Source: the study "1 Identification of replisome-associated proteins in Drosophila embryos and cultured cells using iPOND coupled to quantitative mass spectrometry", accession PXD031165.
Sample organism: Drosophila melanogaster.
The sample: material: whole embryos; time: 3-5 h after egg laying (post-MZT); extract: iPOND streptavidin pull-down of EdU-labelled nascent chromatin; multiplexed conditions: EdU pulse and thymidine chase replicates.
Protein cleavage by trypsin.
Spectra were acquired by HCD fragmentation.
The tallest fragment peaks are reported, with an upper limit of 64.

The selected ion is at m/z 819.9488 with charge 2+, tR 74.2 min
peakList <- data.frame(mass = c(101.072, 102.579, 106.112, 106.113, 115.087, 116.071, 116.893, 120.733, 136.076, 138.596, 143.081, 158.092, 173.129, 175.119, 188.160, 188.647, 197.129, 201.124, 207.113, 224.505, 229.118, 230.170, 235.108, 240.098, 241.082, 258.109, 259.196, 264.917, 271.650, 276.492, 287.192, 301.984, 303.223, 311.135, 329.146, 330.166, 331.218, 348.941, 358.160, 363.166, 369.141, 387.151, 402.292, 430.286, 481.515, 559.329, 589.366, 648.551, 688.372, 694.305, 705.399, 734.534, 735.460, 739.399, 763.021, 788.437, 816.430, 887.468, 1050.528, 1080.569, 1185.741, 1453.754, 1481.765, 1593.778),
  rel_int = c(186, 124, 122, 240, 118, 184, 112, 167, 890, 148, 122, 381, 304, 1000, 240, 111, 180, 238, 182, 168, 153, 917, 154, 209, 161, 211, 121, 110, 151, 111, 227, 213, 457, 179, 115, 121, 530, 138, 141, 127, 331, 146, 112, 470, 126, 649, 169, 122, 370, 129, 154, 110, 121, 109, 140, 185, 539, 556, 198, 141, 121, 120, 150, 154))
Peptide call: [TMT6plex]-TVEEQAYLTSLR
Match probability: 99%
PTMs: a TMT 6/10/11-plex tag on the N-terminus | Chemical formula: C69[13C]4H120N17[15N]O24 | Mass error: +0.2 ppm | Matched intensity: 67% | Protein's organism: Drosophila melanogaster | Observed mass: 1637.883 Da | Residues the ladder does not order: L8-L11
Annotated peaks:
101.07  Imm-Q
136.08  Imm-Y
158.09  y1-NH3
173.13  internal-SL-CO
175.12  y1
201.12  internal-SL
207.11  internal-AY-CO
229.12  internal-VE
230.17  tag ion
235.11  internal-AY
240.10  internal-EQ-H2O
258.11  internal-EQ
303.22  a1
311.14  internal-EQA-H2O
329.15  internal-EQA
331.22  b1
358.16  internal-VEE
363.17  internal-QAY
369.14  internal-EEQ-H2O
387.15  internal-EEQ
402.29  a2
430.29  b2
559.33  b3
589.37  y5
688.37  b4
788.44  a5
816.43  b5
887.47  b6
1050.53  b7
1080.57  y9